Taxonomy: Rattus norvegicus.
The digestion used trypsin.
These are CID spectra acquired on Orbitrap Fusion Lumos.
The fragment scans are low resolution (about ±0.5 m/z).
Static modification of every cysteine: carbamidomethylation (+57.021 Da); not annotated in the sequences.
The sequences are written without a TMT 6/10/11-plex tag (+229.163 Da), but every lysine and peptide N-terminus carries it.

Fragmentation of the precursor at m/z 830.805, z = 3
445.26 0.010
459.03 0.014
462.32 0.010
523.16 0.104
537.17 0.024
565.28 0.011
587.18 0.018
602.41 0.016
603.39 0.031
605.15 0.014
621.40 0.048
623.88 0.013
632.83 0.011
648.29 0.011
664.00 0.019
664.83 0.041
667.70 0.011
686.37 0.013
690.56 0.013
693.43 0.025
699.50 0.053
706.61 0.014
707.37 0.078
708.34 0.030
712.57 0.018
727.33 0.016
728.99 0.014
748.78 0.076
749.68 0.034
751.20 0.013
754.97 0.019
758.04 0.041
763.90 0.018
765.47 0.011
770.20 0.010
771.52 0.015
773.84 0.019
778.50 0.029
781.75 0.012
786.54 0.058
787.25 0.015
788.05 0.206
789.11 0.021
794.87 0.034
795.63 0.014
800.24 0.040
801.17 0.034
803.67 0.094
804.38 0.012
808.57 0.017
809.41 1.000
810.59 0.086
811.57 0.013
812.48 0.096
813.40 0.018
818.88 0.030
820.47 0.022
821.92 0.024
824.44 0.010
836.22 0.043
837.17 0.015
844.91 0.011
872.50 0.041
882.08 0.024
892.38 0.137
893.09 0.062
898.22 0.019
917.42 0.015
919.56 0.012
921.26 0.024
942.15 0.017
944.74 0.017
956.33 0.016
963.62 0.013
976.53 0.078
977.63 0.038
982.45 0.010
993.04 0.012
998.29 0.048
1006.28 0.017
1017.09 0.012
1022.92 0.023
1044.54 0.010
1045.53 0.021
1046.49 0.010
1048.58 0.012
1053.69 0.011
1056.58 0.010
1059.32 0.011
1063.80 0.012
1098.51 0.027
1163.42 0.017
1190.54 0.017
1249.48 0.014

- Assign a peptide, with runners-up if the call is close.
  KTASAQPVSSVGVLGLGTM[+15.9949]GR - secure

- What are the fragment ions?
  523.16 is b6^2, 537.17 is y5, 621.40 is b8^2, 707.37 is y7, 758.04 is b11^2, 786.54 is b12^2, 820.47 is y8, 836.22 is b13^2, 892.38 is b14^2, 921.26 is b15^2, 976.53 is y10, 1045.53 is b6, 1046.49 is b6 iso1

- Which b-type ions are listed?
  b6, b8, b11, b12, b13, b14 and b15.

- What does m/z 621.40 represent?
  The signal at m/z 621.40 is annotated b8^2: the first 8 residues (KTASAQPV), charge 2+.

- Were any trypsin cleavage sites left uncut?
  1, namely after K1.

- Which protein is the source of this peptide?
  Peroxisomal bifunctional enzyme (Ehhadh, P07896), residues 289 to 309.